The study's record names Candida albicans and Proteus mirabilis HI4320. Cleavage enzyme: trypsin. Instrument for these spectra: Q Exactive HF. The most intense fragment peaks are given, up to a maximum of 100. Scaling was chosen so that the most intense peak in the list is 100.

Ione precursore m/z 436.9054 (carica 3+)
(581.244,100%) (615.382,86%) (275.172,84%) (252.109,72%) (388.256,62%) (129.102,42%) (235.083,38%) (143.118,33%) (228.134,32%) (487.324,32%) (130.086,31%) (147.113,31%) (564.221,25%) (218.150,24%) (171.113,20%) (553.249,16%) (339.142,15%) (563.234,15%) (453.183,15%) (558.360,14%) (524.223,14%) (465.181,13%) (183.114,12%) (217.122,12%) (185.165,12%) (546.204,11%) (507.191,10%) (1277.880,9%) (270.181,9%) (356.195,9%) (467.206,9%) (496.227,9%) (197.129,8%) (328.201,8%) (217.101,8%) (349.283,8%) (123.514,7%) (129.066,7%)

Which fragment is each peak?
581.244 b7, 615.382 y7, 275.172 y3, 252.109 b2, 388.256 y4, 129.102 y1-H2O, 235.083 b2-NH3, 143.118 int GI-CO, 228.134 int GIG, 487.324 y5, 130.086 y1-NH3, 147.113 y1, 564.221 b7-NH3, 218.150 y2, 171.113 int GI, 553.249 a7, 339.142 b3, 563.234 b7-H2O, 453.183 b5, 558.360 y6, 524.223 b6, 507.191 b6-NH3, 270.181 int VLG, 496.227 a6, 129.066 int GA

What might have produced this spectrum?
NHSGGAGIGAVLGAK, probability 99%

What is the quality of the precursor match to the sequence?
Referenced to the computed m/z of 436.9055, the error is -0.2 ppm.

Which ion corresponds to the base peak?
The m/z 581.244 peak is b7, meaning the first 7 residues (NHSGGAG), charge 1+.

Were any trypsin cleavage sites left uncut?
There are none.

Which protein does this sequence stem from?
Aldehyde ferredoxin oxidoreductase (PMI0069, B4EU06, Proteus mirabilis), residues 181 to 195.